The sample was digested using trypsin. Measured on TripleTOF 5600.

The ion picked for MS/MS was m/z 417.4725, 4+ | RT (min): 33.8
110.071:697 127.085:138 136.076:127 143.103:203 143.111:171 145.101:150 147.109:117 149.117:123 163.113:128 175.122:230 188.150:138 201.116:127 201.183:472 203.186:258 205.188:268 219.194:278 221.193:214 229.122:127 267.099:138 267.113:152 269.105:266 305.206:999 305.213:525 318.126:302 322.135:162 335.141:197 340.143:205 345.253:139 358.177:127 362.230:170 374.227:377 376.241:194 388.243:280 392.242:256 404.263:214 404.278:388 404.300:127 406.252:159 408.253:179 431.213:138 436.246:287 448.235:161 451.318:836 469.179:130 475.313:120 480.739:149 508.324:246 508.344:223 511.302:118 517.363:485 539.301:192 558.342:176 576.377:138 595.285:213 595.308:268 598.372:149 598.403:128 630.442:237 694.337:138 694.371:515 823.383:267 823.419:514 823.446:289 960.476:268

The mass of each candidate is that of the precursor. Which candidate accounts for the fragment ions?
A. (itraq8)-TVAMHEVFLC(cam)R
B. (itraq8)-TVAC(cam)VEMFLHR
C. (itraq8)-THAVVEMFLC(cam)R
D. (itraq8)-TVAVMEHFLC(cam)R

A, (itraq8)-TVAMHEVFLC(cam)R.

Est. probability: 0.99
Peak identities:
H immonium	110.071
cleaved tag	305.213
y5	694.371
y6	823.419
y2-NH3	318.126
y7	960.476
y4	595.308
y1	175.122
int(AMH)	340.143
y3	448.235
b1	406.252
y7(2+)	480.739
y3-NH3	431.213
b3	576.377